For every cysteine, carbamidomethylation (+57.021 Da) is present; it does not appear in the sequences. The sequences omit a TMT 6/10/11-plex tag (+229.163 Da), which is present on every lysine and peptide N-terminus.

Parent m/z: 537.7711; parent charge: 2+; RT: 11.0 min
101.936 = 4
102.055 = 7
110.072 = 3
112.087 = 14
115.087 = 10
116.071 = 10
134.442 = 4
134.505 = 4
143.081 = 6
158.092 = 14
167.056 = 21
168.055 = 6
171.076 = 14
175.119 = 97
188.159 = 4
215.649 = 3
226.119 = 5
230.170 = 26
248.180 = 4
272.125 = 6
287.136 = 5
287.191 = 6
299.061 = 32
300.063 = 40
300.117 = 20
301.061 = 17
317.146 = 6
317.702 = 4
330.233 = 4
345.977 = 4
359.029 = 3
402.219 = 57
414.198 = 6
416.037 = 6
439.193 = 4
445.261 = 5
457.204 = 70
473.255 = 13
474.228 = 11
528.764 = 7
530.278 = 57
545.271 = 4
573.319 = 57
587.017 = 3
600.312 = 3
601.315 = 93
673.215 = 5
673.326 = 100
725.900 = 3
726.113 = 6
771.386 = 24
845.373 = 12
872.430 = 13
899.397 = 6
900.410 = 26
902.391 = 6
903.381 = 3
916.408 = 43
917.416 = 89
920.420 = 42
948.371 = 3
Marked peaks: 175.119: y(1), 474.228: y(4), 545.271: y(5), 673.326: y(7), 287.191: b(1), 402.219: b(2), 473.255: b(3), 530.278: b(4), 601.315: b(5), 771.386: b(7), 158.092: y(1)-NH3, 287.136: y(2)-NH3, 457.204: y(4)-NH3, 445.261: a(3), 573.319: a(5), 528.764: prec-H2O++, 143.081: internal P[Oxidation]G-CO, 171.076: internal P[Oxidation]G, 300.117: internal P[Oxidation]GE, 102.055: immonium E, 112.087: immonium R-NH3, 230.170: whole tag
Suggested sequence: GDAGAP[Oxidation]GER
Certainty: medium, 75%
Observed mass: 1073.528 Da

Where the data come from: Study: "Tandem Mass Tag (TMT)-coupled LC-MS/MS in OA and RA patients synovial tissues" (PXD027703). Sampled organism(s): Homo sapiens. The protease here was trypsin. The instrument was Q Exactive, and the fragmentation method was HCD.